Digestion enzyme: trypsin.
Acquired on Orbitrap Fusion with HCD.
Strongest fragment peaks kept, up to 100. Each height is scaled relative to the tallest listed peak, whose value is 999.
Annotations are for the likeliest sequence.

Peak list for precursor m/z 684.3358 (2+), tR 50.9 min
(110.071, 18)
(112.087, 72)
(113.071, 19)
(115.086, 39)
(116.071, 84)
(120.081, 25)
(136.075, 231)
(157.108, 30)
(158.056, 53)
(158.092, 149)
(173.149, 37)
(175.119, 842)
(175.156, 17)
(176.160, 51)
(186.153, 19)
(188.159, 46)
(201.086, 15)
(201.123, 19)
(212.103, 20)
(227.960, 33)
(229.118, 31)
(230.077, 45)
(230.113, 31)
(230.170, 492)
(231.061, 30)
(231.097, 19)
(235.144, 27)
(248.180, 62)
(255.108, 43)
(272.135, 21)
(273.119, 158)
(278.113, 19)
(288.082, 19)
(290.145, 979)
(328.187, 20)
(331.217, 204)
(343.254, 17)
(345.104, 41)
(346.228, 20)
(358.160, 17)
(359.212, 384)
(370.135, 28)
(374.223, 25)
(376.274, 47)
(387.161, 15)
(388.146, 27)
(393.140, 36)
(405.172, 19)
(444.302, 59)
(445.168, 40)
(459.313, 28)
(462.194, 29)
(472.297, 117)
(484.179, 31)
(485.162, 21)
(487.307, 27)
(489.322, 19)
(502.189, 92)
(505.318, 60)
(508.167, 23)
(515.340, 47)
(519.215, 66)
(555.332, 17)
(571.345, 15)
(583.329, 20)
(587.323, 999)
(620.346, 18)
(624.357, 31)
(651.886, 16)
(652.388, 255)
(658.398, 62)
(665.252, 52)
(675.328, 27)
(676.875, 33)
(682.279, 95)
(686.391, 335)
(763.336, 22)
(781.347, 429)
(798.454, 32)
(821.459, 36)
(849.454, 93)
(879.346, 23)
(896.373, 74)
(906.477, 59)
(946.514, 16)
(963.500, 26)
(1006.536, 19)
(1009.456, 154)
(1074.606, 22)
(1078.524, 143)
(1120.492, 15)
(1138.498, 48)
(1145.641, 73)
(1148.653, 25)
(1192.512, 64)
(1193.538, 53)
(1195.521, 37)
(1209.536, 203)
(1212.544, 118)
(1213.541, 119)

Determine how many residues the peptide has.
10 amino acid residues.

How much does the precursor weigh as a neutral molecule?
Neutral mass = 2 × (m/z − 1.00728) = 1366.657 Da.

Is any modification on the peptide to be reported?
Yes, the peptide carries a TMT 6/10/11-plex tag on the N-terminus.

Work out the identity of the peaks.
y1 +R = 175.119 | y2 +D = 290.145 | y3 +D = 405.172 | y4 +G = 462.194 | y5 +G = 519.215 | y6 +Y = 682.279 | y7 +V = 781.347 | y8 +D = 896.373 | y9 +L = 1009.456 | b1 +(tmt)-E = 359.212 | b2 +L = 472.297 | b3 +D = 587.323 | b4 +V = 686.391 | b5 +Y = 849.454 | b6 +G = 906.477 | b7 +G = 963.500 | b8 +D = 1078.524 | y1-H2O = 157.108 | y1-NH3 = 158.092 | y2-H2O = 272.135 | y2-NH3 = 273.119 | y3-H2O = 387.161 | y3-NH3 = 388.146 | y4-NH3 = 445.168 | y5-NH3 = 502.189 | y6-NH3 = 665.252 | y7-H2O = 763.336 | y8-NH3 = 879.346 | a1 = 331.217 | a2 = 444.302 | a4 = 658.398 | a5 = 821.459 | prec-H2O(2+) = 675.328 | int. LD-CO = 201.123 | int. LD = 229.118 | int. GGD = 230.077 | int. DD = 231.061 | int. YGG = 278.113 | int. GDD = 288.082 | int. LDV = 328.187 | int. GGDD = 345.104 | int. YGGD = 393.140 | imm. R-NH3 = 112.087 | imm. Y = 136.075 | whole tag = 230.170

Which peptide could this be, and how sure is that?
1) (tmt)-ELDVYGGDDR (confidence 0.99)

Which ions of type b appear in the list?
b1, b2, b3, b4, b5, b6, b7 and b8.

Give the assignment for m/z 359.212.
m/z 359.212, ion b1, the first residue (E), charge 1+.

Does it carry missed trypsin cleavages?
None.

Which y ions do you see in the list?
y1, y2, y3, y4, y5, y6, y7, y8 and y9.